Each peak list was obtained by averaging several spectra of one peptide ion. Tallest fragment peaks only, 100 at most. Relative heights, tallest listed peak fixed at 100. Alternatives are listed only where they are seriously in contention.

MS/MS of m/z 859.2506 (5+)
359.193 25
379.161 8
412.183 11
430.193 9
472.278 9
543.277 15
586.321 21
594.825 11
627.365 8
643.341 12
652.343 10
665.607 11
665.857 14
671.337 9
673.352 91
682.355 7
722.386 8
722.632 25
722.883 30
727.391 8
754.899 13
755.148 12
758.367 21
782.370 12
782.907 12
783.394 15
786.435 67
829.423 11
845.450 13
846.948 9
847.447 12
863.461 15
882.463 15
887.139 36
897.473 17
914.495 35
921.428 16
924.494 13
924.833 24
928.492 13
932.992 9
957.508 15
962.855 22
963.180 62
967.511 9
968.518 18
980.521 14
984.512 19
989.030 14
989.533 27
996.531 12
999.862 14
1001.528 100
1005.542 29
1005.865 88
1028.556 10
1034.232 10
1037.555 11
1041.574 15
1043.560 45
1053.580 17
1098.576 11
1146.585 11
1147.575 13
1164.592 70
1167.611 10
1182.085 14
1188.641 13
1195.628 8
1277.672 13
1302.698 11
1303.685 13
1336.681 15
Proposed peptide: HFTLKSDVLFN[Deamidated]FNKATLKPEGQAALDQLYSQLSNLDPK [0.80]; HFTLKSDVLFNFN[Deamidated]KATLKPEGQAALDQLYSQLSNLDPK [0.15]
The site of the modification is ambiguous.
Protein match: Outer membrane protein A (ompA, P0A910); Species: Escherichia coli
Peak annotations, taking the likeliest candidate:
y3 +DPK	359.19
y4 +L	472.28
y5 +N	586.32
y6 +S	673.35
y7 +L	786.44
y8 +Q	914.50
y9 +S	1001.53
y10 +Y	1164.59
y11 +L	1277.67
b5	627.37
b7 +SD	829.42
b8 +V	928.49
b9 +L	1041.57
b10 +F	1188.64
b10²⁺	594.83
b11 +N[Deamidated]	1303.69
b11²⁺	652.34
b13²⁺ +FN	782.91
b14²⁺ +K	846.95
b15²⁺ +A	882.46
b16²⁺ +T	932.99
b17²⁺ +L	989.53
b18²⁺ +K	1053.58
b23³⁺	863.46
b24³⁺ +A	887.14
b25³⁺ +L	924.83
b26³⁺ +D	963.18
b27³⁺ +Q	1005.87
b28³⁺ +L	1043.56
y8-NH3	897.47
y9-NH3	984.51
y10-H2O	1146.59
y10-NH3	1147.58
b11-H2O²⁺	643.34
b17-H2O²⁺	980.52
int YSQ	379.16
int PEGQ	412.18
int SNLD	430.19
b14²⁺ iso1	847.45

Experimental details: The analysed material came from Escherichia coli. MS/MS fragmentation: HCD.